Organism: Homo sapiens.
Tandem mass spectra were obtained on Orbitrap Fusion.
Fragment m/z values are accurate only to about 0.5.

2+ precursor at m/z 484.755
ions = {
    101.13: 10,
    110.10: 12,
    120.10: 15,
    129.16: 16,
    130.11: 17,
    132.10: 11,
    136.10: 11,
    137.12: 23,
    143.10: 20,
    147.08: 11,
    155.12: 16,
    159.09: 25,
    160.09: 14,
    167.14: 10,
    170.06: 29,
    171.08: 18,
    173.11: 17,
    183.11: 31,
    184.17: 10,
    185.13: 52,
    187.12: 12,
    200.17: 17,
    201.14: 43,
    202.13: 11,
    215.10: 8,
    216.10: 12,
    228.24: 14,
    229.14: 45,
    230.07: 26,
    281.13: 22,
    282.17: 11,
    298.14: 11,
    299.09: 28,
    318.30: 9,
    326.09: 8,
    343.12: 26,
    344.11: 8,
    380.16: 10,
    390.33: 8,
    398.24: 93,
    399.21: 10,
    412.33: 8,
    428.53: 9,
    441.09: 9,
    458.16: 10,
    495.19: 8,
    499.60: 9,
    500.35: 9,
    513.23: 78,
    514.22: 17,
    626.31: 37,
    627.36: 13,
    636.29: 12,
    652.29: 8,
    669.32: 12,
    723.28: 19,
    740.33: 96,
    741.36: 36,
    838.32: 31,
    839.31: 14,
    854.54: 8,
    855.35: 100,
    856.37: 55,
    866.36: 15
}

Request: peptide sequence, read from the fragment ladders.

Precursor m/z 484.755 at 2+ works out to 967.495 Da neutral mass.

Reading the y ions from the C-terminus, with water plus a proton (19.018) as the start:
y? 185.13: +166.11 = an unresolved gap
y? 299.09: +113.96 = N
y? 398.24: +99.15 = V
y? 513.23: +114.99 = D
y? 626.31: +113.08 = L/I
y? 740.33: +114.02 = N
y? 855.35: +115.02 = D
From the last y ion to the whole peptide (MH+): 113.15 = L/I

b ions read from the N-terminal end; the starting point is a proton (1.007):
b2 229.14: +228.13 = a gap that may be D + L/I, or E + V, or M + P, or N + N (this step gives no order)
b3 343.12: +113.98 = N

Reading, N- to C-terminus: LDNLDVN[166.11] (unresolved stretches are given as masses). Each L may be isoleucine.

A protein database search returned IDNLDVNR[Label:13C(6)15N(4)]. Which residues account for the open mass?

166.11 = R[Label:13C(6)15N(4)] (calculated 166.109)
Total: 967.496 Da calculated, 967.495 Da from the precursor.

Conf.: 99%
Interpreted peaks:
ion	m/z
y1	185.13
y2	299.09
y3	398.24
y4	513.23
y5	626.31
y6	740.33
y7	855.35
b2	229.14
b3	343.12
y2-18	281.13
y3-18	380.16
y4-18	495.19
y7-17	838.32
b3-17	326.09
b6-18	652.29
a2	201.14
y3 iso1	399.21
y4 iso1	514.22
y5 iso1	627.36
y6 iso1	741.36
y7-17 iso1	839.31
y7 iso1	856.37